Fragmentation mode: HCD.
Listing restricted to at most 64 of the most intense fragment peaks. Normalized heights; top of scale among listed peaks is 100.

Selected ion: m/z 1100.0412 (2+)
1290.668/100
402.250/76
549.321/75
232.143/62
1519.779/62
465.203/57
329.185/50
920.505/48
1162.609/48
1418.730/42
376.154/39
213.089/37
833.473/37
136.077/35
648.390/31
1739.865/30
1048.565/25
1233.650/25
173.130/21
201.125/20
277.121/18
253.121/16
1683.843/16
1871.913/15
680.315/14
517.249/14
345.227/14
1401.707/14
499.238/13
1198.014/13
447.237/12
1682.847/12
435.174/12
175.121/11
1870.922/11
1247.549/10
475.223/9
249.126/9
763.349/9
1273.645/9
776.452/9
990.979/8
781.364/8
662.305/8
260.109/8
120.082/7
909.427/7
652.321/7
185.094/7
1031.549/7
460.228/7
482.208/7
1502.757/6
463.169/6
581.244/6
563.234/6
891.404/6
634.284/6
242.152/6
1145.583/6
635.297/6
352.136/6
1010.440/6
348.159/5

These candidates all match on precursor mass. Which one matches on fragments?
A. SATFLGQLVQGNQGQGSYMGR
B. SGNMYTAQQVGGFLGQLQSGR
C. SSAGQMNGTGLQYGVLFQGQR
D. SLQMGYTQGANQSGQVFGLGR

The answer is D.

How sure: 99%
What each peak is: [(1290.668, "y13"), (402.250, "y4"), (549.321, "y5"), (232.143, "y2"), (1519.779, "y15"), (329.185, "b3"), (920.505, "y9"), (1162.609, "y11"), (1418.730, "y14"), (833.473, "y8"), (136.077, "immonium Y"), (648.390, "y6"), (1739.865, "y17"), (1048.565, "y10"), (1233.650, "y12"), (173.130, "a2"), (201.125, "b2"), (1683.843, "y16 isotope"), (1871.913, "y18 isotope"), (680.315, "b6"), (517.249, "b5"), (345.227, "y3"), (1401.707, "y14-17"), (499.238, "b5-18"), (1682.847, "y16"), (175.121, "y1"), (1870.922, "y18"), (763.349, "b7-18"), (1273.645, "y13-17"), (776.452, "y7"), (990.979, "y19-18^2+"), (781.364, "b7"), (662.305, "b6-18"), (260.109, "int. QM"), (120.082, "immonium F"), (909.427, "b8"), (652.321, "a6"), (460.228, "b4"), (1502.757, "y15-17"), (242.152, "int. LQ"), (1145.583, "y11-17"), (352.136, "int. MGY")]